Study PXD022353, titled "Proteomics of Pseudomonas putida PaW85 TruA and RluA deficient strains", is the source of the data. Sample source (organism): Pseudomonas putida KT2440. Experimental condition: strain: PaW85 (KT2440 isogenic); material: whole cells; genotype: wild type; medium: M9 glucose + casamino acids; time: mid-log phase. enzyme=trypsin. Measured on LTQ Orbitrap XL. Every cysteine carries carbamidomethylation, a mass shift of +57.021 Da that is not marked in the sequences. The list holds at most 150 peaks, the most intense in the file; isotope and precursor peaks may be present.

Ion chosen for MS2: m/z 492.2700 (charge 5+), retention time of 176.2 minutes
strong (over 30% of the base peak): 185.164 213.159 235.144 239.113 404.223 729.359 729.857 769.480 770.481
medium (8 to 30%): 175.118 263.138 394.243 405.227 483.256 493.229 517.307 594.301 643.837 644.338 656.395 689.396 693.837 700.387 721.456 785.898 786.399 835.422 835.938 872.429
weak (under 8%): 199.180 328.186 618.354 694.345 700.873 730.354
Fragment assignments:
- 175.118: y1
- 404.223: y4
- 517.307: y5
- 618.354: y6
- 689.396: y7
- 239.113: b2
- 693.837: b13++
- 729.359: b14++
- 785.898: b15++
- 185.164: internal LV-CO
- 213.159: internal LV
- 405.227: y4 isotope
- 694.345: b13++ isotope
- 729.857: b14++ isotope
- 730.354: b14++ 2nd isotope
- 786.399: b15++ isotope
Peptide candidates:
  THGSALFTRGETQALVVATLGTAR: 90%
Formula: C106H177N33O34; Calculated mass: 2456.3136 Da; Bond coverage: 9 of 23; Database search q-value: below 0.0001; From protein: Polyribonucleotide nucleotidyltransferase (pnp, Q88DW0); Location: 338-361; Precursor neutral mass: 2456.314 Da; Order taken from the database: T1-H2, G3-Q13, G21-A23